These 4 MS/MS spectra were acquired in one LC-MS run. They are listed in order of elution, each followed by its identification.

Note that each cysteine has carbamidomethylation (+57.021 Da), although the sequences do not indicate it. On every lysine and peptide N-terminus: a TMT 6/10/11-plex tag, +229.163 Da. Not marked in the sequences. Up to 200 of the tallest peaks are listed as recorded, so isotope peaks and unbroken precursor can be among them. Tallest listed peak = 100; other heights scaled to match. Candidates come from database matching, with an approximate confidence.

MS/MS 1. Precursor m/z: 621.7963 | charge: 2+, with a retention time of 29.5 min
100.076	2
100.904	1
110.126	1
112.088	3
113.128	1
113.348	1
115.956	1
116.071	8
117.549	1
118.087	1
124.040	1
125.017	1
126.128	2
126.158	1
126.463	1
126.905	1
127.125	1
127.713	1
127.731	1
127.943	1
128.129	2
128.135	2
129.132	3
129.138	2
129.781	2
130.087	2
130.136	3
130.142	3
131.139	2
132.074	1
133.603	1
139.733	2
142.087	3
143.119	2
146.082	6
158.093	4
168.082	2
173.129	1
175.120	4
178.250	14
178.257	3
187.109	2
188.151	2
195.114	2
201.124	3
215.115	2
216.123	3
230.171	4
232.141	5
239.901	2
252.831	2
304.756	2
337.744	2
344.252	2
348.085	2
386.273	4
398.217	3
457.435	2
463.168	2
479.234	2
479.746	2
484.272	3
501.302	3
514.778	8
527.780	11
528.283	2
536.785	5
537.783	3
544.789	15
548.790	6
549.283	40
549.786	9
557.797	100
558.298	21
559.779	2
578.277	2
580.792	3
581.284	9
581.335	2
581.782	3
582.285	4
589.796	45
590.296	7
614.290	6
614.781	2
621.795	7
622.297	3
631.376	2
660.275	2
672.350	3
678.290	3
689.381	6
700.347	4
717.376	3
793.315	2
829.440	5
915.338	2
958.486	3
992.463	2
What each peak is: 175.120 [y1+ +R], 232.141 [y2+ +G], 386.273 [b1+ +R], 501.302 [b2+ +D], 717.376 [b4+ +SE], 158.093 [y1-NH3+], 215.115 [y2-NH3+], 678.290 [y6-CH4SO+], 793.315 [y7-CH4SO+], 484.272 [b2-NH3+], 700.347 [b4-NH3+], 689.381 [a4+], 589.796 [p-CH4SO++], 621.795 [p++], 112.088 [immonium R-NH3], 230.171 [tag ion], 126.128 [tag reporter], 127.125 [tag reporter], 128.129 [tag reporter], 128.135 [tag reporter], 129.132 [tag reporter], 129.138 [tag reporter], 130.136 [tag reporter], 130.142 [tag reporter], 131.139 [tag reporter], 590.296 [p-CH4SO++ M+1], 622.297 [p++ M+1]
Best hit: RDSEM(ox)M(ox)GR
Confidence: fairly high
Modifications: oxidation on M5 and oxidation on M6; Elemental formula: C44[13C]4H84N15[15N]O18S2; Calculated monoisotopic mass: 1241.5695 Da; Mass error: +6.8 ppm; Bonds covered: 5 of 7; Source protein: Protein translocase subunit SecA (secA, Q24MT3)

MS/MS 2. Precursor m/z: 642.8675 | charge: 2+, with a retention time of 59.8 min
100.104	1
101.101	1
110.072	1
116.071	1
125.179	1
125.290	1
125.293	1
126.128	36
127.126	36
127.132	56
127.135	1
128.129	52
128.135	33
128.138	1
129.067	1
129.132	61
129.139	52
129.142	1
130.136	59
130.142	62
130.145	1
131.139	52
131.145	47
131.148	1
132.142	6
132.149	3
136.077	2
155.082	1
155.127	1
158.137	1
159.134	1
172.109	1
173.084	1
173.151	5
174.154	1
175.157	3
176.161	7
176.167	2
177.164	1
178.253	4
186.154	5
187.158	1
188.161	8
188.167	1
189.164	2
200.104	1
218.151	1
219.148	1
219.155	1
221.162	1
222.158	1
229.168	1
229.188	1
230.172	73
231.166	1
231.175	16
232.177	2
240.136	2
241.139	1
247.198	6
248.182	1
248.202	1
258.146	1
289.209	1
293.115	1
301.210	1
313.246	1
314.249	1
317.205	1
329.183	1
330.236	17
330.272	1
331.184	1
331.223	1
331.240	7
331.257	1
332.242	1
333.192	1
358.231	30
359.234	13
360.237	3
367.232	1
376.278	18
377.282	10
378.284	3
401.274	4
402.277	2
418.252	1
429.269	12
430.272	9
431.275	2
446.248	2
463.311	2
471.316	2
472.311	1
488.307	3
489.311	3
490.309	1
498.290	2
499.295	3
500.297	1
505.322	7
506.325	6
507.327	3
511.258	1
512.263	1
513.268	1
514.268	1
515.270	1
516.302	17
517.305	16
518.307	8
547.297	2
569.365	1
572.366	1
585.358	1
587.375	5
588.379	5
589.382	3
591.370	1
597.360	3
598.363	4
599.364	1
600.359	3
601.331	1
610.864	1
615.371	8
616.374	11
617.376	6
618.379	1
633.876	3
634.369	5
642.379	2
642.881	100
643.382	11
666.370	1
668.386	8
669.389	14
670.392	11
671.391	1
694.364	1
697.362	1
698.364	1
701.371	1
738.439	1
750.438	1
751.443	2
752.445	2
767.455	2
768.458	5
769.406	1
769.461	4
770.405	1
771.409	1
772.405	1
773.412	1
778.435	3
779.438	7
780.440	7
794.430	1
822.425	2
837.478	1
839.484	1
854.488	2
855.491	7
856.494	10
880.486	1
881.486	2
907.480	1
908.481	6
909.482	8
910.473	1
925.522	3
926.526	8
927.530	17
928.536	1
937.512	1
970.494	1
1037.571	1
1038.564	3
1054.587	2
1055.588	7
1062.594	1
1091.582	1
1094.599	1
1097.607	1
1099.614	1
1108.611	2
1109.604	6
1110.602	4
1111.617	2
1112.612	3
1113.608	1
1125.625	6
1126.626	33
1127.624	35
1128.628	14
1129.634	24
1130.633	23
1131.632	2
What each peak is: 376.278 [y1+ +K], 463.311 [y2+ +S], 591.370 [y3+ +Q], 738.439 [y4+ +F], 839.484 [y5+ +T], 317.205 [b1+ +S], 446.248 [b2+ +E], 547.297 [b3+ +T], 694.364 [b4+ +F], 822.425 [b5+ +Q], 289.209 [a1+], 418.252 [a2+], 666.370 [a4+], 794.430 [a5+], 230.172 [tag ion], 126.128 [tag reporter], 127.126 [tag reporter], 127.132 [tag reporter], 127.135 [tag reporter], 128.129 [tag reporter], 128.135 [tag reporter], 128.138 [tag reporter], 129.132 [tag reporter], 129.139 [tag reporter], 129.142 [tag reporter], 130.136 [tag reporter], 130.142 [tag reporter], 130.145 [tag reporter], 131.139 [tag reporter], 131.145 [tag reporter], 131.148 [tag reporter], 132.142 [tag reporter M+1], 132.149 [tag reporter M+1], 231.175 [tag ion M+1], 232.177 [tag ion M+2], 377.282 [y1+ M+1], 378.284 [y1+ M+2]
Best hit: SETFQSK
Confidence: fairly high
Modifications: only the fixed ones; Elemental formula: C51[13C]8H95N11[15N]2O18; Calculated monoisotopic mass: 1283.7127 Da; Mass error: +6.0 ppm; Bonds covered: 6 of 6; Source protein: DNA topoisomerase (ATP-hydrolyzing) (Dhaf_2676, B8FW90)
Apparently also in the isolation window: QASVYEK (2+, m/z 641.88): 429.269 [b2+], 505.322 [y2+], 516.302 [b3+], 615.371 [b4+], 668.386 [y3+], 767.455 [y4+], 778.435 [b5+], 854.488 [y5+], 907.480 [b6+], 925.522 [y6+]

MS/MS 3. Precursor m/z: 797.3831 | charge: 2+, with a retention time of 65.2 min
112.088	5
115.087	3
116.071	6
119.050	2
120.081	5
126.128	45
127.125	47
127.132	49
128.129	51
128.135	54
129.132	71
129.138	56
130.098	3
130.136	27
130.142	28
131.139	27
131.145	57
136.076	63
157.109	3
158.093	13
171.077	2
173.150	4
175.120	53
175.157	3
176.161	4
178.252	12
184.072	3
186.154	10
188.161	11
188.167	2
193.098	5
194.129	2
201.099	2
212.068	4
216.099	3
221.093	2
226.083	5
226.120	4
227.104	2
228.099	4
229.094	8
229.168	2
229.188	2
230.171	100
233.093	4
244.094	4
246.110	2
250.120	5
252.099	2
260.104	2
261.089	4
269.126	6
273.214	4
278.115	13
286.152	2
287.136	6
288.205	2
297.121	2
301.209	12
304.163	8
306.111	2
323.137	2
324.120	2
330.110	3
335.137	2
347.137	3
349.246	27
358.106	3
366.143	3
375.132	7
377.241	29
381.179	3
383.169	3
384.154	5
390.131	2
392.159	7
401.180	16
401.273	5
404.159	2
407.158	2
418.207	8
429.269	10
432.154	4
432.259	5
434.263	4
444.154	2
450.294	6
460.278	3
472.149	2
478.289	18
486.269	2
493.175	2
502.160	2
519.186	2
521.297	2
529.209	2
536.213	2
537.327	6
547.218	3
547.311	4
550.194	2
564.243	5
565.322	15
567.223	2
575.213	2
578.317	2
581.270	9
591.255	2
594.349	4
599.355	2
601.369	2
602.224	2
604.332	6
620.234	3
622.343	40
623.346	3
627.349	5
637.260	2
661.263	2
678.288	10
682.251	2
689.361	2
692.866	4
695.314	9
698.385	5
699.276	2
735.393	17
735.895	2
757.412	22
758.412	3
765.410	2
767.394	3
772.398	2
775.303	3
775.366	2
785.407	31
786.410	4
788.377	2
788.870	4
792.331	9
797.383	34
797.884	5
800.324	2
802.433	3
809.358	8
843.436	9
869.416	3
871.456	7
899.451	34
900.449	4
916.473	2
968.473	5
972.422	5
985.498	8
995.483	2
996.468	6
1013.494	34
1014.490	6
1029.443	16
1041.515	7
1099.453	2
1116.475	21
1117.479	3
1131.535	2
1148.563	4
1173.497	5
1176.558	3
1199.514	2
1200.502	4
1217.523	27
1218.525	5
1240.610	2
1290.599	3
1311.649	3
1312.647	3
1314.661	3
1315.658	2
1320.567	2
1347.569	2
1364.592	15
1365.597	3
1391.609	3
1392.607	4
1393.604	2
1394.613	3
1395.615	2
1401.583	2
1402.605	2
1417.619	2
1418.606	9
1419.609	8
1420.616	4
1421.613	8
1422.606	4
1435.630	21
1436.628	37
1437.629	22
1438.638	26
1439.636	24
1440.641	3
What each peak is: 175.120 [y1+ +R], 304.163 [y2+ +E], 418.207 [y3+ +N], 581.270 [y4+ +Y], 695.314 [y5+ +N], 809.358 [y6+ +N], 972.422 [y7+ +Y], 1029.443 [y8+ +G], 1116.475 [y9+ +S], 1217.523 [y10+ +T], 377.241 [b1+ +F], 478.289 [b2+ +T], 565.322 [b3+ +S], 622.343 [b4+ +G], 785.407 [b5+ +Y], 899.451 [b6+ +N], 1013.494 [b7+ +N], 1176.558 [b8+ +Y], 1290.599 [b9+ +N], 157.109 [y1-H2O+], 158.093 [y1-NH3+], 286.152 [y2-H2O+], 287.136 [y2-NH3+], 401.180 [y3-NH3+], 564.243 [y4-NH3+], 678.288 [y5-NH3+], 792.331 [y6-NH3+], 1099.453 [y9-NH3+], 1199.514 [y10-H2O+], 1200.502 [y10-NH3+], 460.278 [b2-H2O+], 547.311 [b3-H2O+], 604.332 [b4-H2O+], 767.394 [b5-H2O+], 995.483 [b7-H2O+], 996.468 [b7-NH3+], 349.246 [a1+], 450.294 [a2+], 537.327 [a3+], 594.349 [a4+], 757.412 [a5+], 871.456 [a6+], 985.498 [a7+], 1148.563 [a8+], 788.377 [p-H2O++], 788.870 [p-NH3++], 797.383 [p++], 193.098 [internal GY-CO], 201.099 [internal NN-CO], 216.099 [internal NE-CO], 221.093 [internal GY], 226.083 [internal NE-H2O], 228.099 [internal TSG-H2O], 229.094 [internal NN], 244.094 [internal NE], 246.110 [internal TSG], 250.120 [internal YN-CO], 278.115 [internal YN], 335.137 [internal GYN], 392.159 [internal YNN], 407.158 [internal YNE], 112.088 [immonium R-NH3], 120.081 [immonium F], 136.076 [immonium Y], 230.171 [tag ion], 126.128 [tag reporter], 127.125 [tag reporter], 127.132 [tag reporter], 128.129 [tag reporter], 128.135 [tag reporter], 129.132 [tag reporter], 129.138 [tag reporter], 130.136 [tag reporter], 130.142 [tag reporter], 131.139 [tag reporter], 131.145 [tag reporter], 623.346 [b4+ M+1], 758.412 [a5+ M+1], 786.410 [b5+ M+1], 797.884 [p++ M+1], 900.449 [b6+ M+1], 1014.490 [b7+ M+1], 1117.479 [y9+ M+1], 1218.525 [y10+ M+1]
Best hit: FTSGYNNYNER
Confidence: high
Modifications: only the fixed ones; Elemental formula: C67[13C]4H101N18[15N]O23; Calculated monoisotopic mass: 1592.7422 Da; Mass error: +5.9 ppm; Bonds covered: 10 of 10; Source protein: Propeptide PepSY amd peptidase M4 (Dhaf_1316, B8G254)

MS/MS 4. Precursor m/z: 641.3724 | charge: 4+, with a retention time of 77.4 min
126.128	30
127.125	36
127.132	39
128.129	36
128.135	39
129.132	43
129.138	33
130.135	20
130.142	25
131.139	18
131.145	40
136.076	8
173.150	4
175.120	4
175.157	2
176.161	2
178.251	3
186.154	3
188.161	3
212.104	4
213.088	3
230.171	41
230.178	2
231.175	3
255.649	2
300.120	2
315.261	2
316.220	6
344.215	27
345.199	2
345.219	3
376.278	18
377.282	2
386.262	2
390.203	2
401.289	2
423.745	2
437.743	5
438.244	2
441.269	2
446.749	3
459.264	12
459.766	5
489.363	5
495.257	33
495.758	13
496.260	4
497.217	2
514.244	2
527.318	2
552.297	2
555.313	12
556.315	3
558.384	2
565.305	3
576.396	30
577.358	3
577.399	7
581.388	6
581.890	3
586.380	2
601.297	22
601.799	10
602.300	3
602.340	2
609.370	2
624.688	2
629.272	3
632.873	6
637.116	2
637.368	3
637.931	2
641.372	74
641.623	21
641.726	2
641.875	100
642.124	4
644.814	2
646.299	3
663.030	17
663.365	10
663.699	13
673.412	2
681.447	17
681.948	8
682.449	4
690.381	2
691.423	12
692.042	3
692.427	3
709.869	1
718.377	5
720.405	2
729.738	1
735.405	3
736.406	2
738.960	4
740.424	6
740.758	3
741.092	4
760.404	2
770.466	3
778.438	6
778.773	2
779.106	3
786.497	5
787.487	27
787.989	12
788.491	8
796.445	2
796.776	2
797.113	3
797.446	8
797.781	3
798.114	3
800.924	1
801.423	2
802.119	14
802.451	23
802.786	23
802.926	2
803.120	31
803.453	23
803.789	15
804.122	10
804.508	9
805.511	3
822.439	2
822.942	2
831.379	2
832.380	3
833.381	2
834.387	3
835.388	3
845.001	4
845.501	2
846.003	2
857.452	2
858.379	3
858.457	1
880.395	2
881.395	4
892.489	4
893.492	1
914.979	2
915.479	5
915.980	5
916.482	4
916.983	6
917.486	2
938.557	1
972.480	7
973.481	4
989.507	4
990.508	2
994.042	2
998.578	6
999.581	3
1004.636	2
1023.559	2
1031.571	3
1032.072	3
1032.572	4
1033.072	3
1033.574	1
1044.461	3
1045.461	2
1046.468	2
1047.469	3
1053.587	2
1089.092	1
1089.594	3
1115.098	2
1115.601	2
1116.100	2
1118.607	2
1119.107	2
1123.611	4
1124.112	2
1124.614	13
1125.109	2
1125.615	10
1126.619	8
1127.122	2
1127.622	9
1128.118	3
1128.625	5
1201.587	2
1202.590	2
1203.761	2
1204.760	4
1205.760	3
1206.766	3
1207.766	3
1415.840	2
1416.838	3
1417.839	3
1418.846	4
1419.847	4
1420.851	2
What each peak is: 376.278 [y1+ +K], 489.363 [y2+ +I], 576.396 [y3+ +S], 691.423 [y4+ +D], 804.508 [y5+ +L], 581.388 [y6++ +K], 637.931 [y7++ +I], 681.447 [y8++ +S], 738.960 [y9++ +D], 787.487 [y10++ +P], 845.001 [y11++ +D], 740.424 [y15+++], 344.215 [b1+ +N], 441.269 [b2+ +P], 555.313 [b3+ +N], 718.377 [b4+ +Y], 437.743 [b5++ +R], 989.507 [b6+ +D], 495.257 [b6++], 1201.587 [b8+ +PD], 601.297 [b8++], 644.814 [b9++ +S], 624.688 [b12+++ +IKL], 994.042 [b13++ +D], 663.030 [b13+++], 692.042 [b14+++ +S], 729.738 [b15+++ +I], 558.384 [y3-H2O+], 673.412 [y4-H2O+], 786.497 [y5-H2O+], 857.452 [b5-NH3+], 972.480 [b6-NH3+], 316.220 [a1+], 527.318 [a3+], 690.381 [a4+], 637.116 [p-NH3++++], 641.372 [p++++], 212.104 [internal PN], 213.088 [internal DP], 300.120 [internal PDS], 586.380 [internal KLD], 646.299 [internal PNYRD], 770.466 [internal PDSIK], 136.076 [immonium Y], 230.171 [tag ion], 126.128 [tag reporter], 127.125 [tag reporter], 127.132 [tag reporter], 128.129 [tag reporter], 128.135 [tag reporter], 129.132 [tag reporter], 129.138 [tag reporter], 130.135 [tag reporter], 130.142 [tag reporter], 131.139 [tag reporter], 131.145 [tag reporter], 231.175 [tag ion M+1], 345.219 [b1+ M+1], 377.282 [y1+ M+1], 438.244 [b5++ M+1], 495.758 [b6++ M+1], 496.260 [b6++ M+2], 556.315 [b3+ M+1], 577.399 [y3+ M+1], 581.890 [y6++ M+1], 601.799 [b8++ M+1], 602.300 [b8++ M+2], 637.368 [p-NH3++++ M+1], 641.623 [p++++ M+1], 663.365 [b13+++ M+1], 663.699 [b13+++ M+2], 681.948 [y8++ M+1], 682.449 [y8++ M+2], 692.427 [y4+ M+1], 740.758 [y15+++ M+1], 741.092 [y15+++ M+2], 787.989 [y10++ M+1], 788.491 [y10++ M+2], 805.511 [y5+ M+1], 845.501 [y11++ M+1], 846.003 [y11++ M+2], 858.457 [b5-NH3+ M+1], 973.481 [b6-NH3+ M+1], 990.508 [b6+ M+1], 1202.590 [b8+ M+1]
Best hit: NPNYRDPDSIKLDSIK
Confidence: high
Modifications: only the fixed ones; Elemental formula: C105[13C]12H191N26[15N]3O34; Calculated monoisotopic mass: 2561.4422 Da; Mass error: +7.1 ppm; Bonds covered: 15 of 15; Source protein: Extracellular solute-binding protein family 5 (Dhaf_3016, B8FZX8)

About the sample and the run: The sample was taken from Desulfitobacterium hafniense DCB-2. The sample: strain: DCB-2; material: cells; extract: OFF-Gel peptide fraction; fraction: 07. The digesting enzyme was trypsin. Setup: Orbitrap Fusion Lumos, HCD.